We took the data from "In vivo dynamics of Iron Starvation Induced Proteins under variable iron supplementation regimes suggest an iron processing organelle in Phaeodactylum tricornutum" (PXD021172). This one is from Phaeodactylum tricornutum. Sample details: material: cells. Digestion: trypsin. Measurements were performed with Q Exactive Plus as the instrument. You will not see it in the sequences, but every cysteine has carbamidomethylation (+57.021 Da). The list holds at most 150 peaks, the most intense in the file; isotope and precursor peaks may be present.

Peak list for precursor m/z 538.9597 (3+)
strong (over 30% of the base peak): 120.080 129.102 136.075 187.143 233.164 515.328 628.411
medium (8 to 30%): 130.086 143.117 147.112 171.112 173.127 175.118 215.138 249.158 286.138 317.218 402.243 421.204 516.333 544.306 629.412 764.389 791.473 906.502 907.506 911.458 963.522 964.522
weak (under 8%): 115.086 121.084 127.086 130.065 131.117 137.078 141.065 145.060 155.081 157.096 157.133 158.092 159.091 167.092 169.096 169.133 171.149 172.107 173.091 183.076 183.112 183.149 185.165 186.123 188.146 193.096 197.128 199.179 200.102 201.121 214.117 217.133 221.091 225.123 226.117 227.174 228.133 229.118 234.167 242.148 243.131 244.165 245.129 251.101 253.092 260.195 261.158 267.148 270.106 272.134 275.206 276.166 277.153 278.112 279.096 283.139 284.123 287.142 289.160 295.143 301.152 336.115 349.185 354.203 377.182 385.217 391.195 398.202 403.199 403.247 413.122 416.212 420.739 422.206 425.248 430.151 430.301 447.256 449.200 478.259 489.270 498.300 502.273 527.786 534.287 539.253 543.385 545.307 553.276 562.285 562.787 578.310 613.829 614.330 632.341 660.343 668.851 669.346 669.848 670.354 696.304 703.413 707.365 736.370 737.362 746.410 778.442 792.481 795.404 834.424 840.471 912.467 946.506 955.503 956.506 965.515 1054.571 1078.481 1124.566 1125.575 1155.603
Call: FLQATVDHCILGLK - firm
Formula: C73H119N19O20S
Precursor mass error: -1.7 ppm
Matched intensity: 26%
Bonds covered: 12 of 13
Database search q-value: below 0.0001
Protein match: Importin N-terminal domain-containing protein (PTTT1_LOCUS28825, A0A8J9SYH6)
Location: 141-154
Observed mass: 1613.857 Da
Stretches of unproven order: F1-L2
Ions assigned:
imm F	120.080
imm F isotope	121.084
y_1-H2O	129.102
y_1-NH3	130.086
y_1	147.112
a_2	233.164
a_2 isotope	234.167
y_2	260.195
b_2	261.158
internal QAT-H2O	283.139
internal QAT	301.152
y_3	317.218
internal DHC	413.122
y_7 2+	420.739
y_4	430.301
y_9 2+	527.786
y_5	543.385
y_10 2+	578.310
y_11 2+	613.829
y_11 2+ isotope	614.330
y_12-H2O 2+	668.851
y_6	703.413
y_7	840.471
y_8	955.503
y_8 isotope	956.506
y_9	1054.571
y_10	1155.603
Further peaks fit a co-eluting peptide: LGDYILLNR, charge 2, m/z 538.81; its peaks: b_2 171.112, y_1 175.118, b_3 286.138, y_2 289.160, y_3 402.243, b_4 449.200, y_4 515.328, b_5 562.285, y_5 628.411, y_6 791.473, y_7 906.502, y_8 963.522